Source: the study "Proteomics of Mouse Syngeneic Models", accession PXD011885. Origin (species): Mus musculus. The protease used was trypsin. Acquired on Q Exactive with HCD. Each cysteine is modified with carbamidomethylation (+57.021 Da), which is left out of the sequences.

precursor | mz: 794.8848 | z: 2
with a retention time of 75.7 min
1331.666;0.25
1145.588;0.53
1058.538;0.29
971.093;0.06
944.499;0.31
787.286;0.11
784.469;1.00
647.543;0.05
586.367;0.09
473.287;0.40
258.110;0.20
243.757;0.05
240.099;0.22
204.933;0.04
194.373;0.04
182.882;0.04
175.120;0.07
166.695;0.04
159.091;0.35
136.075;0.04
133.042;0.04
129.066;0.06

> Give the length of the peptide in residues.
A total of 13 residues.

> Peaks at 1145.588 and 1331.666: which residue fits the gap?
gap=186.078; residue=tryptophan (W); residue mass=186.079

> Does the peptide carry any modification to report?
No, none.

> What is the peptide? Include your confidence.
EQWSNCPTIGQIR
Est. probability: 0.99

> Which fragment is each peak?
175.12 y1
473.29 y4
586.37 y5
784.47 y7
944.50 y8
1058.54 y9
1145.59 y10
1331.67 y11
258.11 b2
240.10 b2-H2O
787.29 b6-H2O
133.04 immonium C(cam)
159.09 immonium W

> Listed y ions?
y1, y4, y5, y7, y8, y9, y10 and y11.

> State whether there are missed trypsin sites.
No.

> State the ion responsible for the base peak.
The signal at m/z 784.469 is annotated y7: the last 7 residues (PTIGQIR), charge 1+.